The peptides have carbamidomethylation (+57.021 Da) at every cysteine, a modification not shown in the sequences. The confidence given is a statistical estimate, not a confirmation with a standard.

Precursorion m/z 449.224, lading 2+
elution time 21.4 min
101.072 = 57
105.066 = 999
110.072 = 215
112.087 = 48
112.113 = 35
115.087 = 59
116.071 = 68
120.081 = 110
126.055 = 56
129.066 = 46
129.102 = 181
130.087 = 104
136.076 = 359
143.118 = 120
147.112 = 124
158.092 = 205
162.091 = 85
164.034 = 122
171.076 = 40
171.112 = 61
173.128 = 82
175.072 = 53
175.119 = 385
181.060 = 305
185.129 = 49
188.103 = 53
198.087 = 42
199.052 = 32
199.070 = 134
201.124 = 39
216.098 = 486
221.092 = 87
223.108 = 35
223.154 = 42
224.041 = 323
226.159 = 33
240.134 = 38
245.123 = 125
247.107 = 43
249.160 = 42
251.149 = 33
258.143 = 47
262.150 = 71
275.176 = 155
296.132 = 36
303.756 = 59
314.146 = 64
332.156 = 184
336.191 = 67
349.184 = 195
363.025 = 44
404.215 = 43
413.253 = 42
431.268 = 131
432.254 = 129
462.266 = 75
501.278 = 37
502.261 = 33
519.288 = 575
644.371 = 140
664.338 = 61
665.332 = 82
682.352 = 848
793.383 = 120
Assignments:
y_1: 175.119
y_2: 262.150
y_3: 349.184
y_4: 462.266
y_5: 519.288
y_6: 682.352
b_2: 216.098
y_1-NH3: 158.092
y_2-NH3: 245.123
y_3-NH3: 332.156
y_5-H2O: 501.278
y_5-NH3: 502.261
y_6-H2O: 664.338
y_7-NH3: 793.383
b_2-H2O: 198.087
b_2-NH3: 199.070
a_2: 188.103
GI-CO internal: 143.118
GI internal: 171.112
IS-CO internal: 173.128
SS internal: 175.072
IS internal: 201.124
YG internal: 221.092
GIS-H2O internal: 240.134
GIS internal: 258.143
imm. Q: 101.072
imm. R-NH3: 112.087
imm. Y: 136.076
Sequence: SQYGISSR
P(correct): 0.99
Mods: none
Formula: C37H60N12O14
Calculated monoisotopic mass: 896.4352 Da
Share of listed intensity explained: 53%
Cleavages seen: 6 of 7
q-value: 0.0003
Source protein: Protein Obscurin (Obsc, A8DYP0)
Location: 944-951
Organism: Drosophila melanogaster
Measured neutral mass: 896.433 Da
Order taken from the database: S1-Q2

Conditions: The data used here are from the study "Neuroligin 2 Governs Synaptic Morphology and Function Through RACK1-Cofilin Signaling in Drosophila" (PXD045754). Sample organism: Drosophila melanogaster. Digested with trypsin. Instrument: Q Exactive (fragmentation by HCD).